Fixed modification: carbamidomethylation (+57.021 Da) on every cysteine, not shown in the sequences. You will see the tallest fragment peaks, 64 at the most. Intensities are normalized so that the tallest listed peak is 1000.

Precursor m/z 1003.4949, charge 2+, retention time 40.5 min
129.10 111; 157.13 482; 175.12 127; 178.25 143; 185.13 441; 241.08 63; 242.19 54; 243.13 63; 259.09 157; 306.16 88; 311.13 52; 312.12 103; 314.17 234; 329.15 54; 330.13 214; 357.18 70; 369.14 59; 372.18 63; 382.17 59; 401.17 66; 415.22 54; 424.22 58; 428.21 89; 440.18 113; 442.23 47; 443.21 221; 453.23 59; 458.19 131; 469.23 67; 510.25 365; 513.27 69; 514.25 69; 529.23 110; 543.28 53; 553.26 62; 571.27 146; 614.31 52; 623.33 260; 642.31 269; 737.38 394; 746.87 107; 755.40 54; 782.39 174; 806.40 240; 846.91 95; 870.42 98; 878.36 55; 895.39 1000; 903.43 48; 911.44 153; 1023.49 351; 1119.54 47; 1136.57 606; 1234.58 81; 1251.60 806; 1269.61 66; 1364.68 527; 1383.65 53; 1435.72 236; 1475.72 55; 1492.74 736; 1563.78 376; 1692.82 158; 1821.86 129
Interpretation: no peptide assigned
Precursor neutral mass: 2004.975 Da

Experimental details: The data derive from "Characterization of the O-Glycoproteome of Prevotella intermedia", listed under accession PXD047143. Sample species: Prevotella intermedia ATCC 25611 = DSM 20706. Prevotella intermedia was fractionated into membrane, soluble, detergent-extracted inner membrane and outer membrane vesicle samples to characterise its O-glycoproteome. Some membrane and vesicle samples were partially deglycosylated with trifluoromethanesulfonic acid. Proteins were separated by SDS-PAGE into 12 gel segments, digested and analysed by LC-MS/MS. Sample conditions: strain: ATCC 25611. Proteins were subjected to digestion with trypsin. These spectra were measured on Orbitrap Fusion Lumos.